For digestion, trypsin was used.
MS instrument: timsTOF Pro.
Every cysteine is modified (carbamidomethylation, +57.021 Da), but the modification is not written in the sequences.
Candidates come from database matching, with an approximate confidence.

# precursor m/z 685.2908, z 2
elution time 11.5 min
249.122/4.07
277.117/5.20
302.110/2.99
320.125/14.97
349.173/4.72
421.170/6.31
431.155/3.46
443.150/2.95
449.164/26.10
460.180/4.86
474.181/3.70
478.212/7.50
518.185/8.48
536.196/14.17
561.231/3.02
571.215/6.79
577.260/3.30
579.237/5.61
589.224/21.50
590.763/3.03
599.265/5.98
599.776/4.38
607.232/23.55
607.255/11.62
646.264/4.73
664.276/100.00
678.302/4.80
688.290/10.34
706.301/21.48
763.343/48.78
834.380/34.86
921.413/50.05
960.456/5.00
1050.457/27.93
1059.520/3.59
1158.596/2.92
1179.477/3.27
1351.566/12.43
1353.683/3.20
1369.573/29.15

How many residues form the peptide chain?
13 residues long.

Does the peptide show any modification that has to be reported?
The answer is no.

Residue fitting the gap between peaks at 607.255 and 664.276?
The peaks are 57.021 apart, matching glycine (G) with residue mass 57.021.

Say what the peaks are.
349.17 is y(3)+, 478.21 is y(4)+, 607.26 is y(5)+, 664.28 is y(6)+, 763.34 is y(7)+, 834.38 is y(8)+, 921.41 is y(9)+, 1050.46 is y(10)+, 599.27 is y(11)++, 320.13 is b(3)+, 449.16 is b(4)+, 536.20 is b(5)+, 607.23 is b(6)+, 706.30 is b(7)+, 646.26 is y(6)-H2O+, 302.11 is b(3)-H2O+, 431.16 is b(4)-H2O+, 518.19 is b(5)-H2O+, 589.22 is b(6)-H2O+, 688.29 is b(7)-H2O+, 421.17 is a(4)+, 579.24 is a(6)+, 678.30 is a(7)+, 1369.57 is parent+, 249.12 is internal FE-CO, 277.12 is internal FE

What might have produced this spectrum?
DGFESAVGEEDSK (almost certain)

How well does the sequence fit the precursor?
-0.8 ppm, based on a calculated m/z of 685.2913.

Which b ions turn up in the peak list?
b3, b4, b5, b6 and b7.

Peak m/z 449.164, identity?
It is b(4)+ at m/z 449.164: the first 4 residues (DGFE), charge 1+.